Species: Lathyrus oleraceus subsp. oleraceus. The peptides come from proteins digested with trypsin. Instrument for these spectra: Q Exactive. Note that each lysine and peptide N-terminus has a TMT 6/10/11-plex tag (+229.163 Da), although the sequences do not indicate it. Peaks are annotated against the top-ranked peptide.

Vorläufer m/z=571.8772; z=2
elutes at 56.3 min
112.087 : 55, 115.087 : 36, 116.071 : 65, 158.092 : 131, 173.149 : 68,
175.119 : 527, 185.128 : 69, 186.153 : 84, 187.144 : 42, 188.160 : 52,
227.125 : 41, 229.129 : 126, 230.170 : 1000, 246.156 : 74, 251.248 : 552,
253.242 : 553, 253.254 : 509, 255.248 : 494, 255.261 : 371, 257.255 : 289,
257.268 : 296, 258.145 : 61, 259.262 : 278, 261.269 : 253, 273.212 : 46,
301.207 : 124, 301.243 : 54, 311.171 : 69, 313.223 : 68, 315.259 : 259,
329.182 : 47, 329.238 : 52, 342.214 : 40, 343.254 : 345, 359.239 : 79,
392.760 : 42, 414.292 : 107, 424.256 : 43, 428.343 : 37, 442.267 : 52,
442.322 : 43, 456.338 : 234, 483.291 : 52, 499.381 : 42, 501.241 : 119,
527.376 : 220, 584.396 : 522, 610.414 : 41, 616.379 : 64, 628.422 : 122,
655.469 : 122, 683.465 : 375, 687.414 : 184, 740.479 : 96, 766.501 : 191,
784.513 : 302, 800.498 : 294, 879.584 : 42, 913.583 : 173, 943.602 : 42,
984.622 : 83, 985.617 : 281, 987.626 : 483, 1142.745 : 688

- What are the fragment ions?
  175.119 y(1)
246.156 y(2)
359.239 y(3)
616.379 y(6)
687.414 y(7)
800.498 y(8)
343.254 b(1)
456.338 b(2)
527.376 b(3)
584.396 b(4)
683.465 b(5)
784.513 b(6)
158.092 y(1)-NH3
229.129 y(2)-NH3
342.214 y(3)-NH3
766.501 b(6)-H2O
879.584 b(7)-H2O
315.259 a(1)
428.343 a(2)
499.381 a(3)
655.469 a(5)
1142.745 precursor
258.145 GVT internal
329.182 AGVT internal
112.087 R-NH3 immonium
230.170 tag ion

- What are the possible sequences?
  1) LLAGVTIAR (99%)

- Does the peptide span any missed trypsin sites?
  No missed sites.

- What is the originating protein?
  GAGA-binding transcriptional activator (KIW84_064529, A0A9D4WAG2, Pisum sativum), residues 12 to 20; the same sequence is also encoded elsewhere (other genes: 3).